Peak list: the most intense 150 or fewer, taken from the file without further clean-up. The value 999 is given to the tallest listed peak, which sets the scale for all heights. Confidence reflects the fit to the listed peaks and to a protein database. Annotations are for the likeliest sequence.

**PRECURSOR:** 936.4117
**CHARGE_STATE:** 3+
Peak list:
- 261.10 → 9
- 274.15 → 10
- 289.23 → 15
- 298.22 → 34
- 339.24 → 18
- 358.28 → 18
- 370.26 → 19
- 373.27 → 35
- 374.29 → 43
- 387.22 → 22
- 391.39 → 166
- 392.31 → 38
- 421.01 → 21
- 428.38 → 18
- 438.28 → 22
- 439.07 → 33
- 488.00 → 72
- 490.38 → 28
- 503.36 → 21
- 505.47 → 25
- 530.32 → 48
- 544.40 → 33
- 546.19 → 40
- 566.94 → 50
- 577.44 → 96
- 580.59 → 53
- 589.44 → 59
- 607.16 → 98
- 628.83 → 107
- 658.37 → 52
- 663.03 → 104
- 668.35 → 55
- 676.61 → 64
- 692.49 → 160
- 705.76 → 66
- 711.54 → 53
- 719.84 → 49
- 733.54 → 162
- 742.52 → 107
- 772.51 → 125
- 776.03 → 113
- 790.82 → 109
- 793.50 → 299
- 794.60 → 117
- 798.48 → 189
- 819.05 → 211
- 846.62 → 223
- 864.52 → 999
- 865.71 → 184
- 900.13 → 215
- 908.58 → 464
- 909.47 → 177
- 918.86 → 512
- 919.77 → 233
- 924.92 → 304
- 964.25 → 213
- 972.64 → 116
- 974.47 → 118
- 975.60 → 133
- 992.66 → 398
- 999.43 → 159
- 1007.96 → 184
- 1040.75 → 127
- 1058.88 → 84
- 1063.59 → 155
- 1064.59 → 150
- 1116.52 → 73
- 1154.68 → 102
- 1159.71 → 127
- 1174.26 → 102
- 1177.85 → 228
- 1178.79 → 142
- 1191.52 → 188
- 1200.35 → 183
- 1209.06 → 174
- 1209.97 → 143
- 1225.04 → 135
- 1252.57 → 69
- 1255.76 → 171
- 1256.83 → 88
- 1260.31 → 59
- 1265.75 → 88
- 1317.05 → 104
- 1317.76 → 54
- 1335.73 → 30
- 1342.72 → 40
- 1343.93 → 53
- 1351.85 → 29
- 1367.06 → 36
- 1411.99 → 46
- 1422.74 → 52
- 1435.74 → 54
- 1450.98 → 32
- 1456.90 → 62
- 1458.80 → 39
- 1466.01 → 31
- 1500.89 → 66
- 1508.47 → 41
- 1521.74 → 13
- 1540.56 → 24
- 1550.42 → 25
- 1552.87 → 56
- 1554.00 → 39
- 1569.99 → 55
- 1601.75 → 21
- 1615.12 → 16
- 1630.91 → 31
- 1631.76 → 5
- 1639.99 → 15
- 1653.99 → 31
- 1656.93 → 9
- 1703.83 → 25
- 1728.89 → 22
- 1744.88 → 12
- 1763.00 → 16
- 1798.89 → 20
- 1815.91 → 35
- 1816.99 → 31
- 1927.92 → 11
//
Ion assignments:
y3+ +SER: 391.39
y4+ +V: 490.38
y5+ +S: 577.44
y6+ +D: 692.49
y7+ +T: 793.50
y8+ +A: 864.52
y9+ +Q: 992.66
y10+ +A: 1063.59
y11+ +N: 1177.85
y11++: 589.44
y14++ +NSS: 733.54
y15+ +S: 1552.87
y16+ +T: 1653.99
y22++: 1174.26
y23++ +T: 1225.04
y24++ +A: 1260.31
b3+ +SSN: 289.23
b11+: 1154.68
b12+ +T: 1255.76
b13+ +S: 1342.72
b14+ +N: 1456.90
b15++ +S: 772.51
b16+ +S: 1630.91
b17+ +N: 1744.88
b18+ +A: 1815.91
b18++: 908.58
b19++ +Q: 972.64
b20++ +A: 1007.96
b21++ +T: 1058.88
b24++ +DSV: 1209.06
y3-H2O+: 373.27
y3-NH3+: 374.29
y8-H2O+: 846.62
y9-NH3+: 975.60
b6-H2O+: 530.32
b13-H2O++: 663.03
b18-NH3+: 1798.89
b24-H2O++: 1200.35
b23++ or y11-H2O+: 1159.71
y25++ or b26++: 1317.05
y3+ isotope: 392.31
y7+ isotope: 794.60
y8+ isotope: 865.71
y11+ isotope: 1178.79
b12+ isotope: 1256.83
y15+ isotope: 1554.00
b16+ isotope: 1631.76
b18+ isotope: 1816.99
Possible identities:
1) SSNATSKDESFTSNSSNAQATDSVSER [0.99]
PTMs: none
Error: +0.3 ppm
Share of listed intensity explained: 54%
Neutral mass: 2806.213 Da
Residues whose order the peaks leave open: S1-N3, S6-F11, S25-R27

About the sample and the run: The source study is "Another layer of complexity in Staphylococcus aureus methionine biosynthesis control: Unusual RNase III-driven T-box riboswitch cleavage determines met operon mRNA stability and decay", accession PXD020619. Sample source (organism): Staphylococcus aureus subsp. aureus str. Newman. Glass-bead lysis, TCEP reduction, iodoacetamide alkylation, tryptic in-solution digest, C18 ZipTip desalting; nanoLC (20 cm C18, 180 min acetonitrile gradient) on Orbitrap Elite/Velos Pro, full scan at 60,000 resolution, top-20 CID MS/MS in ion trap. Experimental condition: strain: Newman; material: cells; medium: chemically defined medium without methionine; treatment: methionine addition after methionine deprivation; dose: 10 mM methionine. Proteolysis: trypsin. Fragment masses are of low resolution, good to about 0.5 m/z.